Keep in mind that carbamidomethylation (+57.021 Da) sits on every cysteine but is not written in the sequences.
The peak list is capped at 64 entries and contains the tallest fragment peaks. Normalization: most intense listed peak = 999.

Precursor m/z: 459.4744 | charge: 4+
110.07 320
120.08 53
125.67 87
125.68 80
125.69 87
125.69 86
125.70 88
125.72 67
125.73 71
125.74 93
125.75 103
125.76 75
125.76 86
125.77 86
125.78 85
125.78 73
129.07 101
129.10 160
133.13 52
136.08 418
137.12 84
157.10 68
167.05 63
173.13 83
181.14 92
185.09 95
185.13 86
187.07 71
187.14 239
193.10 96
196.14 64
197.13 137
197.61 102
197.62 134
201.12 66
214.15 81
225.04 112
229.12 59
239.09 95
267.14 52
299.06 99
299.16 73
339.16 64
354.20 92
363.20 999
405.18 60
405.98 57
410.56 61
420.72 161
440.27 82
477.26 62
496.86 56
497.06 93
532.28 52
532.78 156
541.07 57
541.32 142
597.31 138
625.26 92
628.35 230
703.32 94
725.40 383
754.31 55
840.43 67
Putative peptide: M(ox)KEYGEQIDPSTHRK
Confidence in the match: 99%
Modified residues: oxidation on M1 | Mass error: +0.3 ppm | Share of listed intensity explained: 51% | Bonds covered: 9 of 14 | Neutral mass: 1833.868 Da | Stretches of unproven order: M1-E3, Y4-G5, H13-K15
Peak annotations:
* 110.07 = Imm-H
* 129.10 = y1-H2O
* 136.08 = Imm-Y
* 157.10 = PS-CO internal
* 185.09 = PS internal
* 187.07 = GE internal
* 201.12 = ID-CO internal
* 229.12 = ID internal
* 354.20 = y6-H2O++
* 363.20 = y6++
* 405.18 = b3
* 420.72 = y7++
* 440.27 = y3
* 477.26 = y8++
* 532.28 = y9-H2O++
* 532.78 = y9-NH3++
* 541.32 = y4
* 625.26 = b5
* 628.35 = y5
* 725.40 = y6
* 754.31 = b6
* 840.43 = y7

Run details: Species: Homo sapiens. Sample conditions: material: Burkitt lymphoma cells; extract: phosphotyrosine enrichment; method: Q Exactive LC-MS/MS. Proteolysis was carried out with trypsin. How were the ions fragmented? By HCD.